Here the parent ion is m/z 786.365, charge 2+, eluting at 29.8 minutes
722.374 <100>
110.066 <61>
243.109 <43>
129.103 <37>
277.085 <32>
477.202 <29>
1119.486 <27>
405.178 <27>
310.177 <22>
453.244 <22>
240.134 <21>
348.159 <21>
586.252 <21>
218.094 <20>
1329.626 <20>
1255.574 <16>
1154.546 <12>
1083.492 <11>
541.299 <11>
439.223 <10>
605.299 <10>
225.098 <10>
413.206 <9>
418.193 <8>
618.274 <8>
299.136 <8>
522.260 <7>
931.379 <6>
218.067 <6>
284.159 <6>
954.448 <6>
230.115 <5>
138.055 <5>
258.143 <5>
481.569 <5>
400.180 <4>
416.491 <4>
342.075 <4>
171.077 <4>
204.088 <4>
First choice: STQTAEDKEEPLHS (confidence 90%)
Chemical formula: C64H102N18O28
Matched intensity: 29%
Bond coverage: 6 of 13
Taxon: Homo sapiens
Precursor neutral mass: 1570.715 Da
Residues whose order the peaks leave open: S1-Q3, D7-E10, P11-L12, H13-S14
Peak annotations: 171.077 = b2-H2O, 225.098 = y2-H2O, 243.109 = y2, 299.136 = b3-H2O, 400.180 = b4-H2O, 418.193 = b4, 453.244 = y4, 618.274 = b6, 954.448 = y8, 1083.492 = y9, 1119.486 = b10, 1154.546 = y10, 1255.574 = y11, 1329.626 = b12

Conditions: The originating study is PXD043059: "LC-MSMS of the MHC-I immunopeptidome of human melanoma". Sample source (organism): Homo sapiens. Experimental condition: extract: MHC class I immunoprecipitated peptides. No protease step here; the peptides were measured undigested. Which instrument? orbitrap.